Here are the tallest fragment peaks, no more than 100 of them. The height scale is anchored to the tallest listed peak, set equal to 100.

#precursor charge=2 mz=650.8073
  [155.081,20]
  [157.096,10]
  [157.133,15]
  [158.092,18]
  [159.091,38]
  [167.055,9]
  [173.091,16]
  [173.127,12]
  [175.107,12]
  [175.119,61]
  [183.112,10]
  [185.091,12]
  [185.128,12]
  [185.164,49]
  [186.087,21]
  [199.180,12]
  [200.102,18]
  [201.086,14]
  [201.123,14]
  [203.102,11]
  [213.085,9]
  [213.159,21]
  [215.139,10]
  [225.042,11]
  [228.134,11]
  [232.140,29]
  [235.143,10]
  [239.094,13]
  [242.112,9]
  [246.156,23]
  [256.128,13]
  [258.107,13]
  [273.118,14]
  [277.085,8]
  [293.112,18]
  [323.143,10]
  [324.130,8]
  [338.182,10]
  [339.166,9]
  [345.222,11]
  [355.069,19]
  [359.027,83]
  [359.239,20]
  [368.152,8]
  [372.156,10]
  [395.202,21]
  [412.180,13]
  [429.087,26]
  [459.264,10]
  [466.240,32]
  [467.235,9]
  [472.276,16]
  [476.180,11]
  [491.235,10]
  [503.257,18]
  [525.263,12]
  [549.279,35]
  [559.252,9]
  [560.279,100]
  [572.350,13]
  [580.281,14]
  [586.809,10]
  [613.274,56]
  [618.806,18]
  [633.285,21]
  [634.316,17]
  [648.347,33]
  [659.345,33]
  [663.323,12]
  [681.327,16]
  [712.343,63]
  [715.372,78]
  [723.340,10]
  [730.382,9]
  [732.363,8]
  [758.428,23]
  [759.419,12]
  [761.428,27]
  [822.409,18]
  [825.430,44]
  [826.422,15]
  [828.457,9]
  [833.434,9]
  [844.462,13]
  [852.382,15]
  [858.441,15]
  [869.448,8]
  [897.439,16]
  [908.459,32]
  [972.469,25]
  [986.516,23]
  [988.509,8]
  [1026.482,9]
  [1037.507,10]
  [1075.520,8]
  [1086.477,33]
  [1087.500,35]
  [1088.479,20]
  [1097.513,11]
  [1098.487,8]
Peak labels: 175.12 = y1 +R | 232.14 = y2 +G | 395.20 = y3 +Y | 466.24 = y4 +A | 613.27 = y5 +M(+15.99) | 712.34 = y6 +V | 825.43 = y7 +L | 972.47 = y8 +M(+15.99) | 200.10 = b3 +AGA | 476.18 = b5 +EM(+15.99) | 158.09 = y1-NH3 | 549.28 = y5-CH4SO | 648.35 = y6-CH4SO | 761.43 = y7-CH4SO | 908.46 = y8-CH4SO | 1037.51 = y9-CH4SO | 412.18 = b5-CH4SO | 525.26 = b6-CH4SO | 618.81 = precursor-CH4SO++
Matches:
1. AGAEM(+15.99)LVM(+15.99)AYGR [0.99]
Modified residues: oxidation on M5 and oxidation on M8; Formula: C54H89N15O18S2; Error: +3.8 ppm; Explained intensity: 28%; Backbone bonds with an ion: 9 of 11; Observed mass: 1299.600 Da

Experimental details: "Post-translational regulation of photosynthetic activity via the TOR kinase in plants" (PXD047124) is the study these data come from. Derived from Nicotiana benthamiana. Protein digestion was performed with trypsin. Acquisition details: instrument Q Exactive, fragmentation HCD.